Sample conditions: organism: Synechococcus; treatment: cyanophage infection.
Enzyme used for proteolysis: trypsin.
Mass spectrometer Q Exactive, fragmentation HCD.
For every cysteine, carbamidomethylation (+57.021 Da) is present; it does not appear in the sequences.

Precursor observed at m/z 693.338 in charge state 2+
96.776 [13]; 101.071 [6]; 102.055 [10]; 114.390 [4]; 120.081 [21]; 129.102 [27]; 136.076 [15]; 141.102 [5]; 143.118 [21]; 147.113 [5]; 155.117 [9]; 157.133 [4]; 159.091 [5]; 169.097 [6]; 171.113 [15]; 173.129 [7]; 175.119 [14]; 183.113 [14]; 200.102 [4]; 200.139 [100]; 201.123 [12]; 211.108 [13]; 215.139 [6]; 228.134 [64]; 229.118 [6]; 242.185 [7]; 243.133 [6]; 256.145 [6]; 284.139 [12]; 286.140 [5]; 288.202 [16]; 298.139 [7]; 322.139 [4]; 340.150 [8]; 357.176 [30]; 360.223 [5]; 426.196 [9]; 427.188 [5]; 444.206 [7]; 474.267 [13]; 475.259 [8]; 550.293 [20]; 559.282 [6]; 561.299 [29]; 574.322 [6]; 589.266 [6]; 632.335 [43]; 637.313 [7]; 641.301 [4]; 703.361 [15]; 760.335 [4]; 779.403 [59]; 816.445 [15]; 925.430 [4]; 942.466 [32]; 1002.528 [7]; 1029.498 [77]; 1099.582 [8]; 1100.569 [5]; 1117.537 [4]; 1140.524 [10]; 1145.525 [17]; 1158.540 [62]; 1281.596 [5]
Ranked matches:
  NLESYFASGELR: 0.99
Elemental formula: C61H92N16O21
Explained intensity: 65%
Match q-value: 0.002
Precursor neutral mass: 1384.661 Da
Specificity: one end was not made by the enzyme
Residues whose order the peaks leave open: N1-L2, G9-E10
Marked peaks:
imm E: 102.055
imm F: 120.081
imm Y: 136.076
y1: 175.119
a2: 200.139
b2-NH3: 211.108
int. LE-CO: 215.139
b2: 228.134
int. LE: 243.133
y2: 288.202
b3-NH3: 340.150
b3: 357.176
b4-H2O: 426.196
b4: 444.206
y4: 474.267
y5: 561.299
b5-H2O: 589.266
y6: 632.335
y7: 779.403
y8: 942.466
y9: 1029.498
y10-H2O: 1140.524
y10: 1158.540